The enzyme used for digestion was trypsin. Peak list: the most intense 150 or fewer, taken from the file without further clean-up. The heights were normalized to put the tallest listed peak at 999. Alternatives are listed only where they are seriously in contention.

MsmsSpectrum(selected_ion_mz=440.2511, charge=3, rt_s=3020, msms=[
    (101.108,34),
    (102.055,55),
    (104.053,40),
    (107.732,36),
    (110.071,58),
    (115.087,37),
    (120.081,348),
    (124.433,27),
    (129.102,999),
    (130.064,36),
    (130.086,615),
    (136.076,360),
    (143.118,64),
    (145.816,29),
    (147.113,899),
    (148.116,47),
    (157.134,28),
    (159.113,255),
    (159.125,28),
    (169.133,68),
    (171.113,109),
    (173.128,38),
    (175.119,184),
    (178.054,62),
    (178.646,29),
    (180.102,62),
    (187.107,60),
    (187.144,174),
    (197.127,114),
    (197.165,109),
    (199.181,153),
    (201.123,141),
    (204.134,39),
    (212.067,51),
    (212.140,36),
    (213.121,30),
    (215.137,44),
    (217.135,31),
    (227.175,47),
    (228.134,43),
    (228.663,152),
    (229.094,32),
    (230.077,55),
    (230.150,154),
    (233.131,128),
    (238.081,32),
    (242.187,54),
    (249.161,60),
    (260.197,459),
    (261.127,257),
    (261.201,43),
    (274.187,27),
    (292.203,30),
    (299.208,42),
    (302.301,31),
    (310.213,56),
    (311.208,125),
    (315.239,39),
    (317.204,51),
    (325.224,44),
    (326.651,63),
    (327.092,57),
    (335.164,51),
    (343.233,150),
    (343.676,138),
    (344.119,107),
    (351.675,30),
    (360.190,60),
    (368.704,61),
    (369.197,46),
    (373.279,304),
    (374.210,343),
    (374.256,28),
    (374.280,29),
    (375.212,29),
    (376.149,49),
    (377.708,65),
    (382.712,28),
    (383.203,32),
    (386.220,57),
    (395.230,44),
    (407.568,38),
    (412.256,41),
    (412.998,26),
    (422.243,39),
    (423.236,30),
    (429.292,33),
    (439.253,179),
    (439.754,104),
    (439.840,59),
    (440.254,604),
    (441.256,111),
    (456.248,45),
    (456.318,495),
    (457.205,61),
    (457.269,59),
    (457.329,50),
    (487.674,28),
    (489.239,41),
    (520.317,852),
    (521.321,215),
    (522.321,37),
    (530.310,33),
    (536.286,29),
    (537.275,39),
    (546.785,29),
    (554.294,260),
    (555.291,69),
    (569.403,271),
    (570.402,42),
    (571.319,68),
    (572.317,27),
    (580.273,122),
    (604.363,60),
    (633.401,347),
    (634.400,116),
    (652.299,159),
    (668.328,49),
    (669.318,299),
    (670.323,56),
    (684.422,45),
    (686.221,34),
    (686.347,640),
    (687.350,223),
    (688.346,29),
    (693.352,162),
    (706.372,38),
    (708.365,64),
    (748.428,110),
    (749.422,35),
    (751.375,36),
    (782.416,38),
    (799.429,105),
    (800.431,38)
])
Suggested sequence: KTLNNDIM[Oxidation]LIK
Certainty: confident, 99%
Elemental formula: C57H103N15O18S
Matched intensity: 67%
Cleavages seen: 8 of 10
Protein: Serine protease 1 (PRSS1, P07477)
Residues: 102-112
Order not shown by the fragments: K1-T2
Annotation: a1 (101.108), imm. M (104.053), y1-H2O (129.102), y1-NH3 (130.086), y1 (147.113), y1 13C (148.116), y3++ (187.144), int TL-H2O (197.127), int LI-CO (199.181), b2-H2O (212.140), b2-NH3 (213.121), int TL (215.137), int LI (227.175), int LN (228.134), int NN (229.094), int ND (230.077), b2 (230.150), int IM[Oxidation]-CO (233.131), y2-H2O (242.187), y2 (260.197), int IM[Oxidation] (261.127), y2 13C (261.201), a3 (315.239), y5++ (317.204), b3-H2O (325.224), b6-NH3++ (335.164), b3 (343.233), b6++ (343.676), int NND (344.119), y3 (373.279), int IM[Oxidation]L (374.210), y3 13C (374.280), int IM[Oxidation]L 13C (375.212), p+++ (440.254), y4-CH4SO (456.318), int LNND (457.205), int DIM[Oxidation]L (489.239), y4 (520.317), y4 13C (521.321), y4 13C2 (522.321), b5-NH3 (554.294), y5-CH4SO (569.403), y5-CH4SO 13C (570.402), b5 (571.319), b5 13C (572.317), y5 (633.401), y5 13C (634.400), b6-H2O (668.328), b6-NH3 (669.318), b6-NH3 13C (670.323), b6 (686.347), b6 13C (687.350), y6 (748.428), b7 (799.429), b7 13C (800.431)